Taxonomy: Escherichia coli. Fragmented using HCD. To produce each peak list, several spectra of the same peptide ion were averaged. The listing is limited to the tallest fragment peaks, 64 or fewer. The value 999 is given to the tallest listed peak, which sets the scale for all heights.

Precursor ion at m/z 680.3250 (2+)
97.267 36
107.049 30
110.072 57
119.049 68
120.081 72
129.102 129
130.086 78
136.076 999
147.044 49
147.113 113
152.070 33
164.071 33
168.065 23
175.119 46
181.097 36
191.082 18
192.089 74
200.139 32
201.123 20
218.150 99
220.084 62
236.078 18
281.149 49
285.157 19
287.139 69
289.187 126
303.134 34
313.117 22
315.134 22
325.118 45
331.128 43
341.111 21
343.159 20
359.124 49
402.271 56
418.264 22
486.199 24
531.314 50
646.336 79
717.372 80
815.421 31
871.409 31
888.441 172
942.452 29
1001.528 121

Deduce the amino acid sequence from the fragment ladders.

With m/z 680.3250 and charge 2+, the precursor has a neutral mass of 1358.635 Da.

y series, C-terminal end first, starting from the mass of water plus a proton (19.018):
y1 147.113: +128.095 = K
y2 218.150: +71.037 = A
y3 289.187: +71.037 = A
y4 402.271: +113.084 = L/I
y5 531.314: +129.043 = E
y6 646.336: +115.022 = D
y7 717.372: +71.036 = A
y9 888.441: +171.069 = tentatively G + N, order unknown
y10 1001.528: +113.087 = L/I
MH+ - last y ion: 358.11 = a gap, not read here

What the steps support is [358.11 Da]L[171.069 Da]ADELAAK; they leave the rest open. Each L may be isoleucine.

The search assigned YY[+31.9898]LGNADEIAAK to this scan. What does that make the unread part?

- YY[+31.9898]: calculated 358.116, observed 358.11
- GN: calculated 171.064, observed 171.069
Whole peptide: calculated 1358.635 Da, measured 1358.635.

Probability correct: 99%
Peak labels:
- 129.102: y1-H2O
- 130.086: y1-NH3
- 136.076: imm Y
- 147.113: y1
- 200.139: y2-H2O
- 201.123: y2-NH3
- 218.150: y2
- 285.157: int(LGN)
- 289.187: y3
- 331.128: a2
- 341.111: b2-H2O
- 359.124: b2
- 402.271: y4
- 531.314: y5
- 646.336: y6
- 717.372: y7
- 871.409: y9-NH3
- 888.441: y9
- 1001.528: y10